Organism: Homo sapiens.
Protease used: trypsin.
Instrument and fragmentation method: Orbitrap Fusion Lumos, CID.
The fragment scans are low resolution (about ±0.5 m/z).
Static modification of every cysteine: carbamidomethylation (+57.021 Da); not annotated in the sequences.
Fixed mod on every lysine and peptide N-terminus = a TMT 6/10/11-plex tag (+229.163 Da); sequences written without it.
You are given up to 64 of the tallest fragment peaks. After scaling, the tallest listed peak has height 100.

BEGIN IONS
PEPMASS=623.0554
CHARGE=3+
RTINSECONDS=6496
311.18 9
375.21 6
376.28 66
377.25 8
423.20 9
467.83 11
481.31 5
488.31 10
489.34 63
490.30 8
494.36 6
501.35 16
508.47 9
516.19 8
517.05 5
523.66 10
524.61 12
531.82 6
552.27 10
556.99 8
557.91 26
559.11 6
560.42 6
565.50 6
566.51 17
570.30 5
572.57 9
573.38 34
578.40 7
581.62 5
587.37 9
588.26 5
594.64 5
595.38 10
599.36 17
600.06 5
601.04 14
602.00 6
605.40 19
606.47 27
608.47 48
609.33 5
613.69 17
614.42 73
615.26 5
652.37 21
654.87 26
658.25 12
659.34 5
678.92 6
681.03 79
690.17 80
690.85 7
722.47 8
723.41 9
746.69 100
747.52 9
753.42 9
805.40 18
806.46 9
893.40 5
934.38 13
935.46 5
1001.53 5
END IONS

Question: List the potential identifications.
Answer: {"YLIPDAVITYIK": 0.99}

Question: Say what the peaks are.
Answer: b11^2 746.69; b10^2 690.17; b10-H2O^2 or y10^2 681.03; y1 376.28; y2 489.34; b9^2 608.47; b8^2 557.91; y3 652.37; b9-H2O^2 599.36; b7^2 501.35; b2-H2O 488.31; y4 753.42; y2 M+1 490.30; b7 1001.53

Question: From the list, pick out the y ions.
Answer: y1, y2, y3 and y4.

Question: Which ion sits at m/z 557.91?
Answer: m/z 557.91 is labelled b8^2, which refers to the first 8 residues (YLIPDAVI), charge 2+.

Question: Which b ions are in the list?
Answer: b7, b8, b9, b10 and b11.

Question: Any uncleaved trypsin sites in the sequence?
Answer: No site was missed.